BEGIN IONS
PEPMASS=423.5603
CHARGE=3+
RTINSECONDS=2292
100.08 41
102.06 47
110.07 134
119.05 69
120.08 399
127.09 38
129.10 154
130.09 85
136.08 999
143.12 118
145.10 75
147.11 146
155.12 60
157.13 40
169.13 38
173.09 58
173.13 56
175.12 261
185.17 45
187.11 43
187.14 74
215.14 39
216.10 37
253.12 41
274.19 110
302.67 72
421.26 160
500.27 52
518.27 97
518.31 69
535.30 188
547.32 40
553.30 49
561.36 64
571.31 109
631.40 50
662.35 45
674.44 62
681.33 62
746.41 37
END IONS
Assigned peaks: [(175.12, "y1"), (274.19, "y2"), (421.26, "y3"), (535.30, "y4"), (500.27, "b4"), (571.31, "b5"), (518.27, "y4-NH3"), (681.33, "y5-NH3"), (553.30, "b5-H2O"), (102.06, "imm. E"), (120.08, "imm. F"), (136.08, "imm. Y")]
Likeliest peptide: KLEEAYNFVR (prob. 99%)
Mods: none
Elemental formula: C58H89N15O17
Calculated mass: 1267.6561 Da
Explained intensity: 58%
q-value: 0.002
Order not shown by the fragments: K1-E4

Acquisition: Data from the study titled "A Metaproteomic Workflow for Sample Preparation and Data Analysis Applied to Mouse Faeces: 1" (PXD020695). The peptides come from proteins digested with trypsin. Instrument: Q Exactive HF (fragmentation by HCD).